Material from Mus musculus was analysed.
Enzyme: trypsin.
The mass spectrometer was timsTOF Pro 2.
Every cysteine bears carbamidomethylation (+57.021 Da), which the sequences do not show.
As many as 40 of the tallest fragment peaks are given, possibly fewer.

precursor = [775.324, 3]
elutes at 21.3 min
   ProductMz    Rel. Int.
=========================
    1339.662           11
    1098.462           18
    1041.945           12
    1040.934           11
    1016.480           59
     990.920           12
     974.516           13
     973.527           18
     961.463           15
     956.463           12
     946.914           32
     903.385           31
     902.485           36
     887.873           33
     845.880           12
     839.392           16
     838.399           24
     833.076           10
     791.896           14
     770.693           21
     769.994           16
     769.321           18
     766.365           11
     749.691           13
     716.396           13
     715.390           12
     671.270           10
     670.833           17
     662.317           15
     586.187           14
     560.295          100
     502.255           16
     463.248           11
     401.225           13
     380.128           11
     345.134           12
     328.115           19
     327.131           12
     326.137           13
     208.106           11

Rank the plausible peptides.
1. QDTSSDCCFSYATQIPCKR (almost certain, 99%)

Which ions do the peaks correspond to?
y4 560.295; y7 902.485; y15(2+) 946.914; y14(2+) 903.385; b3-NH3 328.115; p-H2O(3+) 769.321; y18(2+) 1098.462; y8 973.527; y6(2+) 401.225; b3 345.134; y13(2+) 845.880; b3-H2O 327.131; y3 463.248; y17(2+) 1040.934